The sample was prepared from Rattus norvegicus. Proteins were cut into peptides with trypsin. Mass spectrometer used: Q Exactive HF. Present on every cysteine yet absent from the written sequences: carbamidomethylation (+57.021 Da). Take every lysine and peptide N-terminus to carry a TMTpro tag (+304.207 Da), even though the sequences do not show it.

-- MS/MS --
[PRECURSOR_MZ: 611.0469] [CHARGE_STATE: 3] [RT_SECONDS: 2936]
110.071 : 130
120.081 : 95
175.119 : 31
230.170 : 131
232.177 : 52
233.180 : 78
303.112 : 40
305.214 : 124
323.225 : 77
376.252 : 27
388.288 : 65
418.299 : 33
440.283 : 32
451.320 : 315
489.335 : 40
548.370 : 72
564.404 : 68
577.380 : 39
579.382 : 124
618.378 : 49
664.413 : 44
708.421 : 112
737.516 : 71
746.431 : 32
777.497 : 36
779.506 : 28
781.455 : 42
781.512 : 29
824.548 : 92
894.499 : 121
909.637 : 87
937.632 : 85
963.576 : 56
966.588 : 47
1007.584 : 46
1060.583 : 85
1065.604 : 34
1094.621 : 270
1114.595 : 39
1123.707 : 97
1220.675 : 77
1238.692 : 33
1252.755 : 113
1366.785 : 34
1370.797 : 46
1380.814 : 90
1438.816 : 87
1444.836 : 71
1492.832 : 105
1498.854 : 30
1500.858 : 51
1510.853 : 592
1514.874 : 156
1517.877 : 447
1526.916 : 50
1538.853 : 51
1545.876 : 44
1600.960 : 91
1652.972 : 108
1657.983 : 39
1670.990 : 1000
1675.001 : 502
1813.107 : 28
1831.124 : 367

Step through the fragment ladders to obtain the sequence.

Precursor m/z 611.0469, charge 3+, neutral mass 1830.119 Da.

y ladder (C-terminus first), start = water + proton (19.018):
y1 451.320: +432.302 = K(+304.21)
y2 579.382: +128.062 = Q
y3 708.421: +129.039 = E
y4 894.499: +186.078 = W
y5 1007.584: +113.085 = L/I
y6 1094.621: +87.037 = S
Delta mass, final y ion to intact peptide (MH+): 736.51 = K(+304.21) with the terminal +304.21

For the b series, read from the N-terminus and start from a proton (1.007):
b1 737.516: +736.509 = K(+304.21) with the terminal +304.21
b2 824.548: +87.032 = S
b3 937.632: +113.084 = L/I
b4 1123.707: +186.075 = W
b5 1252.755: +129.048 = E
b6 1380.814: +128.059 = Q
Delta mass, final b ion to full peptide (MH+ minus water): 432.30 = K(+304.21)

So the match is KSLWEQK, and its mass works out to 1830.119 Da. The steps do not tell L from I, so the letters chosen there are not shown by the ladders.

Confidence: confident, 99%
Labelled peaks: 451.32 = y1; 579.38 = y2; 708.42 = y3; 894.50 = y4; 1007.58 = y5; 1094.62 = y6; 737.52 = b1; 824.55 = b2; 937.63 = b3; 1123.71 = b4; 1252.76 = b5; 1380.81 = b6; 909.64 = a3; 1831.12 = precursor; 305.21 = intact tag